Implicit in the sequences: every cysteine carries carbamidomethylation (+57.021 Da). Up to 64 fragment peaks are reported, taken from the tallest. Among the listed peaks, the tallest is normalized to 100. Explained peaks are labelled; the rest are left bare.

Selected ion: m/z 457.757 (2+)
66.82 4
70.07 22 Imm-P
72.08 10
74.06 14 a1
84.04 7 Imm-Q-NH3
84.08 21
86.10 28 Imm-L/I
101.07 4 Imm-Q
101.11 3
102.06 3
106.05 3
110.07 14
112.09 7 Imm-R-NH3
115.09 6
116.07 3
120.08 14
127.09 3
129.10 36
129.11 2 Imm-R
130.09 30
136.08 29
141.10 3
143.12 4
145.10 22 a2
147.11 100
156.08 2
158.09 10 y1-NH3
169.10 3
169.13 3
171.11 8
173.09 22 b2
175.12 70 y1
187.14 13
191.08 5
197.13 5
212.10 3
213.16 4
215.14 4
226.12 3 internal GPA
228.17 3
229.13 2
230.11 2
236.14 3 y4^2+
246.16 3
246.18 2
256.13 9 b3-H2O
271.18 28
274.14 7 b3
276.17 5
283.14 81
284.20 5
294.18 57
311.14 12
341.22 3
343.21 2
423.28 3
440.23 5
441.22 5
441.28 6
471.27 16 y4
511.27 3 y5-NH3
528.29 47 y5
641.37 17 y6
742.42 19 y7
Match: TATLGPAQR (confidence 98%)
Mods: none; Molecular formula: C38H67N13O13; Share of listed intensity explained: 37%; Bond coverage: 5 of 8; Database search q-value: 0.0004; Protein: Glycerol-3-phosphate dehydrogenase (glpD1, A0ABY3Z5Z3); Protein positions: 3-11; Species: Streptomyces rimosus; Neutral mass: 913.499 Da; Order not shown by the fragments: T1-A2, P6-Q8

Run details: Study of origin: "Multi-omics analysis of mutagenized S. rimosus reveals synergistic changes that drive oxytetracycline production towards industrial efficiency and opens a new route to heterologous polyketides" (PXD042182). The sample material stems from Streptomyces rimosus subsp. rimosus. Conditions of this sample: material: cells. Protein cleavage by trypsin. Source instrument: Q Exactive HF. Fragment m/z values are singly charged equivalents where a charge could be assigned, and as recorded otherwise.